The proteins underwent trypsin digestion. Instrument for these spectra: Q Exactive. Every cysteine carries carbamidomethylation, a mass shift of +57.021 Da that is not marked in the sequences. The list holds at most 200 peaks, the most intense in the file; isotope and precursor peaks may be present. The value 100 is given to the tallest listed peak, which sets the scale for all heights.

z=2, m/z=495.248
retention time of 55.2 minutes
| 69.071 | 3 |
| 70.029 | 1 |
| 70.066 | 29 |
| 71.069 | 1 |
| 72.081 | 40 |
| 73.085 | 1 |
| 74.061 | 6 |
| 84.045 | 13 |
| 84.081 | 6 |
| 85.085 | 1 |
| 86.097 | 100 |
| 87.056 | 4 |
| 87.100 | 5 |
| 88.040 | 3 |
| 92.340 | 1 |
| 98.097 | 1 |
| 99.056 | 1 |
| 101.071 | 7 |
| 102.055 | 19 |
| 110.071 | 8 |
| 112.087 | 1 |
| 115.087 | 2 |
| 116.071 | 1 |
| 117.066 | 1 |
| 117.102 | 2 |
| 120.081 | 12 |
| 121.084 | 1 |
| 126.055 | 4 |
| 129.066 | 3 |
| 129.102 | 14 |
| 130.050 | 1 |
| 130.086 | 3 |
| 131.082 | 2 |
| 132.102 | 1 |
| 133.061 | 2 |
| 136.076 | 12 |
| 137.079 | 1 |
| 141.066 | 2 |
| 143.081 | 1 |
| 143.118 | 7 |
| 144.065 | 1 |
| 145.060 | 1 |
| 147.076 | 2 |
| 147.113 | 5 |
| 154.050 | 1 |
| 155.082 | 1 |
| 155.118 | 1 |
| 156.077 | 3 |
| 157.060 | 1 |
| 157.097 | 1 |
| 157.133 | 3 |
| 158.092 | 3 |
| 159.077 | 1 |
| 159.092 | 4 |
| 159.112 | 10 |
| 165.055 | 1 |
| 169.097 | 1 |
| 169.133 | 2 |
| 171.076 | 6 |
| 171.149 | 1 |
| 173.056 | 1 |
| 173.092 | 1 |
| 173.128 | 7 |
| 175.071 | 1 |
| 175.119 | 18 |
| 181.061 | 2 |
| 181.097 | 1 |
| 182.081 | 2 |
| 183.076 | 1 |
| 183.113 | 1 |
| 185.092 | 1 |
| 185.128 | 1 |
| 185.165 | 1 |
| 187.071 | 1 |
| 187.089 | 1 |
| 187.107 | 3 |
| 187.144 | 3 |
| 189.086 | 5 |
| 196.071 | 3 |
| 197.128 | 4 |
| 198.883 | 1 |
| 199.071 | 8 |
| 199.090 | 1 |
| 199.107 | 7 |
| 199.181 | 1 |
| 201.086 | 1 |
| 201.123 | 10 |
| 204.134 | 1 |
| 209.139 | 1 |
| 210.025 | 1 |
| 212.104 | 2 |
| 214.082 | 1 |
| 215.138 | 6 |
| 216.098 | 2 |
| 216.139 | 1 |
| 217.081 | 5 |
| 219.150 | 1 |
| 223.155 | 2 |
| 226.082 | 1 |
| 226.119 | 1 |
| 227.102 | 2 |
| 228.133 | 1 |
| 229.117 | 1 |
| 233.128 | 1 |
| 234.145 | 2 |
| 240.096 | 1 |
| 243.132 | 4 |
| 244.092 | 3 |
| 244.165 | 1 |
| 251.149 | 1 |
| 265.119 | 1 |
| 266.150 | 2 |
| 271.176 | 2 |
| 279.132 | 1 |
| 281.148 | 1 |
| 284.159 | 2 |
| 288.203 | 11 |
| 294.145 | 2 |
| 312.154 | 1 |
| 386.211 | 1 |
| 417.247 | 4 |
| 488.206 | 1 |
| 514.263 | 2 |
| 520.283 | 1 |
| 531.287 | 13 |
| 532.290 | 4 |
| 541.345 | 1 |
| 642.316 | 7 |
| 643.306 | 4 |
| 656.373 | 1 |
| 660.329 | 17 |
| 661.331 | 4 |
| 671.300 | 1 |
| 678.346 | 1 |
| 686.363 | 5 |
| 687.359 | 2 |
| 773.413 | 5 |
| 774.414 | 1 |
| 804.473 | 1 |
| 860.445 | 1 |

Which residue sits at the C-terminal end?
Arginine, R.

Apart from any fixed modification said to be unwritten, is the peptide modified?
Nope.

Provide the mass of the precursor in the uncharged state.
By the relation M = (m/z − 1.00728) × 2, M is 988.481 Da.

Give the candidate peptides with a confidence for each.
ESIENEIR 0.99

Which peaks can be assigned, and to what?
175.119 → y1
288.203 → y2
417.247 → y3
531.287 → y4
266.150 → y4²⁺
660.329 → y5
773.413 → y6
860.445 → y7
217.081 → b2
158.092 → y1-NH3
271.176 → y2-NH3
514.263 → y4-NH3
642.316 → y5-H2O
643.306 → y5-NH3
199.071 → b2-H2O
312.154 → b3-H2O
102.055 → a1
189.086 → a2
173.128 → SI-CO internal
183.113 → SI-H2O internal
201.123 → SI internal
215.138 → IE-CO internal
216.098 → EN-CO internal
226.082 → EN-H2O internal
243.132 → IE internal
244.092 → EN internal
84.045 → imm(E-H2O)
86.097 → imm(L/I)
87.056 → imm(N)
112.087 → imm(R-NH3)
87.100 → imm(L/I) isotope
532.290 → y4 isotope
661.331 → y5 isotope
774.414 → y6 isotope

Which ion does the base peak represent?
At m/z 86.097 the ion is imm(L/I), which denotes the immonium ion of leucine or isoleucine.

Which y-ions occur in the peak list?
y1, y2, y3, y4, y5, y6 and y7.

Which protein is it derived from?
Transitional endoplasmic reticulum ATPase (vcp, Q7ZU99), residues 701 to 708.

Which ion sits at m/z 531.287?
The annotation at m/z 531.287 is y4, which stands for the last 4 residues (NEIR), charge 1+.